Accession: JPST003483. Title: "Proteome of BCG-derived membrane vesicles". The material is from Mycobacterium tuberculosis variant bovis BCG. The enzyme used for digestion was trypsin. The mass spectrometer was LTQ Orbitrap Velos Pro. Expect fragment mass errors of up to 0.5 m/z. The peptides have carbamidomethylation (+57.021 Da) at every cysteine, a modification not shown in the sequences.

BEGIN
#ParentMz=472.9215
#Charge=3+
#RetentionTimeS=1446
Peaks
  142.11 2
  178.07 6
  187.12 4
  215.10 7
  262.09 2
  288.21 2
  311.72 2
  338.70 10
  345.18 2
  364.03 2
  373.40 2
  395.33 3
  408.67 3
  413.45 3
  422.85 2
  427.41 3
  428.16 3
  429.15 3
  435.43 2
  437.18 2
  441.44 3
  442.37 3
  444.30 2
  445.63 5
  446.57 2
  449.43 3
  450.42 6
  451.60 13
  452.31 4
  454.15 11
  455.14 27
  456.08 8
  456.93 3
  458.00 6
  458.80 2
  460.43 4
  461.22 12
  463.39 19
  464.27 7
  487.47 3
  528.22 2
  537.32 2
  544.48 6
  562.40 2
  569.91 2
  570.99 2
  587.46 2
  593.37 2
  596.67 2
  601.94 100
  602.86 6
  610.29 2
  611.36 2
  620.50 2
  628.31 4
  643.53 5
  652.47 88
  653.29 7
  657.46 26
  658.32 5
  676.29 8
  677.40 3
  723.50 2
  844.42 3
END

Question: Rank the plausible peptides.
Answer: ITDNALIPM[Oxidation]KER [near certain]

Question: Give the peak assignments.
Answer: 676.29 [y5]; 338.70 [y5++]; 395.33 [y6++]; 451.60 [y7++]; 544.48 [y9++]; 601.94 [y10++]; 652.47 [y11++]; 215.10 [b2]; 444.30 [b4]; 628.31 [b6]; 187.12 [a2]; 677.40 [y5 iso1]

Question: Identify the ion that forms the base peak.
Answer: The signal at m/z 601.94 corresponds to y10++, namely the last 10 residues (DNALIPMKER), charge 2+.